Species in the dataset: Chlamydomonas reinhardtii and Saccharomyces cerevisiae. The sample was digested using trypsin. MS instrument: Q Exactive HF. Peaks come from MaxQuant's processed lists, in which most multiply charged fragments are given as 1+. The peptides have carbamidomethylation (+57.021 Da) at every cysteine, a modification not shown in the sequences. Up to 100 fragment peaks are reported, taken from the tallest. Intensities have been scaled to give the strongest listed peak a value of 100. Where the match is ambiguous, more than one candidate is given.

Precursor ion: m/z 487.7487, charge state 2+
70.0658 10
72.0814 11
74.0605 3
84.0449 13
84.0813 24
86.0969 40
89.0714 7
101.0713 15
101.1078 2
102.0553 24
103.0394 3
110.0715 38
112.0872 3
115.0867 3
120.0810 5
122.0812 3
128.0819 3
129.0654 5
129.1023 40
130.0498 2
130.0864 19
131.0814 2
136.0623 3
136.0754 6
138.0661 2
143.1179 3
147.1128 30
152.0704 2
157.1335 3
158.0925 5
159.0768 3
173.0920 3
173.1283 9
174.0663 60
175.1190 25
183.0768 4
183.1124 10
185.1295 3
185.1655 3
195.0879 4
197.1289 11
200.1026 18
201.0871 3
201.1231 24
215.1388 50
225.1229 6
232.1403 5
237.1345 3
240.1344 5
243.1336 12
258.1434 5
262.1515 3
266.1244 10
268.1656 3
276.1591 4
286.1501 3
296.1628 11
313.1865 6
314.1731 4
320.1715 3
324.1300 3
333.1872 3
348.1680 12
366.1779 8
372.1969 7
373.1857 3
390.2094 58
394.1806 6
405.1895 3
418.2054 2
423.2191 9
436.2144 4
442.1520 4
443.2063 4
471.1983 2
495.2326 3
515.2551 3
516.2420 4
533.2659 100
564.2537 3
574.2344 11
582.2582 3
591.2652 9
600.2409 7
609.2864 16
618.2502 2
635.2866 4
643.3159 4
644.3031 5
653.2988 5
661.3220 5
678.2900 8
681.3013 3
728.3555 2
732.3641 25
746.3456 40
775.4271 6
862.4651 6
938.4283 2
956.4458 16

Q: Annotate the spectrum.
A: imm. P (70.0658), imm. E-H2O (84.0449), imm. L/I (86.0969), imm. Q (101.0713), a(1) (102.0553), imm. R-NH3 (112.0872), y(1)-NH3 (158.0925), y(1) (175.1190), a(2) (215.1388), b(2)-H2O (225.1229), b(2) (243.1336), y(2) (262.1515), b(3)-H2O (296.1628), internal-IAQ (313.1865), b(3) (314.1731), y(4)-H2O (418.2054), y(4) (436.2144), y(5)-H2O (515.2551), y(5)-NH3 (516.2420), y(5) (533.2659), b(6)-NH3 (609.2864), y(6)-H2O (643.3159), y(6)-NH3 (644.3031), y(6) (661.3220), y(7) (732.3641)

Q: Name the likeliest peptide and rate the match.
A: {"EIAQPSSSR": 0.99}